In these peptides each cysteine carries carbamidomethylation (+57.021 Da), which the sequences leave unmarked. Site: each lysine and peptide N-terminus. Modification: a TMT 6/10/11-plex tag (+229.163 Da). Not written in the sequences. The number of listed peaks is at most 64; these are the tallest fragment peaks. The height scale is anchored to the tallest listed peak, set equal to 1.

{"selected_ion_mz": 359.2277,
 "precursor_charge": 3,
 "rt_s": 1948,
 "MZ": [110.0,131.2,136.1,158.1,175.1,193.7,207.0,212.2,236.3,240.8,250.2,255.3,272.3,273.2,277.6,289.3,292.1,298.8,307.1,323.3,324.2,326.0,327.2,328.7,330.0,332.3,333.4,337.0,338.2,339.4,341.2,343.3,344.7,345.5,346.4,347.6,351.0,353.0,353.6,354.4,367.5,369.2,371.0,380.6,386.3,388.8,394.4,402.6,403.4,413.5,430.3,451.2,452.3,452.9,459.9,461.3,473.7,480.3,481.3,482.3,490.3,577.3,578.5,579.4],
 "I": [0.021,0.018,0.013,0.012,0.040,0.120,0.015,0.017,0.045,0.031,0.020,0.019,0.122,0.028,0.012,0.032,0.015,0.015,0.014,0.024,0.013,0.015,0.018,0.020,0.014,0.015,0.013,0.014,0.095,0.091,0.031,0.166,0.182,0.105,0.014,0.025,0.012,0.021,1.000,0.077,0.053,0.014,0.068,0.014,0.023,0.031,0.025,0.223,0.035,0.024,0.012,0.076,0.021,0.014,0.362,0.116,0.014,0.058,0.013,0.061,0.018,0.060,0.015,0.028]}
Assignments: 175.1 -> y1+; 272.3 -> y2+; 343.3 -> y3+; 480.3 -> y4+; 240.8 -> y4++; 577.3 -> y5+; 289.3 -> y5++; 386.3 -> b1+; 193.7 -> b1++; 250.2 -> b2++; 402.6 -> b5++; 482.3 -> b2-NH3+; 579.4 -> b3-NH3+; 353.6 -> precursor-H2O+++; 110.0 -> Imm-H; 481.3 -> y4+ iso1
Assignment: RLPHAPR (0.99)
Modified residues: only the fixed ones
Elemental formula: C45[13C]4H83N16[15N]O10
Calculated monoisotopic mass: 1074.6613 Da
Mass error: -0.1 ppm
Matched intensity: 51%
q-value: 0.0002
From protein: Cation-chloride cotransporter (PAPYR_3333, A0ABQ8US18)
Residues: 1027-1033
Species: Paratrimastix pyriformis
Observed mass: 1074.661 Da

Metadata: Sampled organism(s): Paratrimastix pyriformis. Recorded for this sample: material: cells; tmt channels: differential centrifugation subcellular fractions (LOPIT). For digestion, trypsin was used. Acquisition details: instrument Orbitrap Fusion, fragmentation CID. Expect fragment mass errors of up to 0.5 m/z.